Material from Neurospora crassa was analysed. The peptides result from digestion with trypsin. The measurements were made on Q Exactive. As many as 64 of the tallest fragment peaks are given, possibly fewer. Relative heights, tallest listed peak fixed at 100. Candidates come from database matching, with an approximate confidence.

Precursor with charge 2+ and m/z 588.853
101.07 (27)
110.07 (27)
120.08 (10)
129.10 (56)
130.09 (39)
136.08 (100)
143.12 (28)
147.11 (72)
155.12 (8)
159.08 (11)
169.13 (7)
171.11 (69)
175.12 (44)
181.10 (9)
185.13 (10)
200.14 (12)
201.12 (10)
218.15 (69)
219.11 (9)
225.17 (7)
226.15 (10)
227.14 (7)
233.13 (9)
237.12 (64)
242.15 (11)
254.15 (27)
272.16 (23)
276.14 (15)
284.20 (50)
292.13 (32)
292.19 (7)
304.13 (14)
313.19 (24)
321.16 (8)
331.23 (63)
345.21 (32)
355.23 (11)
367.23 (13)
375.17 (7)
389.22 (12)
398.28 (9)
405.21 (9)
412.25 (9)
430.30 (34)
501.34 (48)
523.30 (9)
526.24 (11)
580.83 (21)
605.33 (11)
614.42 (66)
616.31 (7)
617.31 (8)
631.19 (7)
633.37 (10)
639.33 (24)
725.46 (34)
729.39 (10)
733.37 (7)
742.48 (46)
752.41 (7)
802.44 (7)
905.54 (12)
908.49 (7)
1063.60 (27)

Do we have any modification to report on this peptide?
No modification to report.

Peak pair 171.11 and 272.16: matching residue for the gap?
For a gap of 101.05, the match is threonine (T), with residue mass 101.05.

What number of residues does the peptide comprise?
A total of 11 residues.

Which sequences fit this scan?
1) IGTYQLAVLAK | confident, 99%

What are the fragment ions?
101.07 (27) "Q immonium"
110.07 (27) "?"
120.08 (10) "?"
129.10 (56) "y1-H2O"
130.09 (39) "y1-NH3"
136.08 (100) "Y immonium"
143.12 (28) "a2"
147.11 (72) "y1"
155.12 (8) "?"
159.08 (11) "internal GT"
169.13 (7) "?"
171.11 (69) "b2"
175.12 (44) "?"
181.10 (9) "?"
185.13 (10) "internal LA"
200.14 (12) "y2-H2O"
201.12 (10) "y2-NH3"
218.15 (69) "y2"
219.11 (9) "?"
225.17 (7) "?"
226.15 (10) "?"
227.14 (7) "?"
233.13 (9) "?"
237.12 (64) "?"
242.15 (11) "internal QL"
254.15 (27) "b3-H2O"
272.16 (23) "b3"
276.14 (15) "?"
284.20 (50) "internal LAV"
292.13 (32) "internal YQ"
292.19 (7) "?"
304.13 (14) "?"
313.19 (24) "internal QLA"
321.16 (8) "?"
331.23 (63) "y3"
345.21 (32) "?"
355.23 (11) "internal AVLA"
367.23 (13) "?"
375.17 (7) "?"
389.22 (12) "?"
398.28 (9) "?"
405.21 (9) "?"
412.25 (9) "internal QLAV"
430.30 (34) "y4"
501.34 (48) "y5"
523.30 (9) "y10-H2O 2+"
526.24 (11) "?"
580.83 (21) "?"
605.33 (11) "?"
614.42 (66) "y6"
616.31 (7) "?"
617.31 (8) "?"
631.19 (7) "?"
633.37 (10) "?"
639.33 (24) "?"
725.46 (34) "y7-NH3"
729.39 (10) "b7-H2O"
733.37 (7) "?"
742.48 (46) "y7"
752.41 (7) "?"
802.44 (7) "?"
905.54 (12) "y8"
908.49 (7) "?"
1063.60 (27) "?"

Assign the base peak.
m/z 136.08 is due to Y immonium, that is, the immonium ion of tyrosine.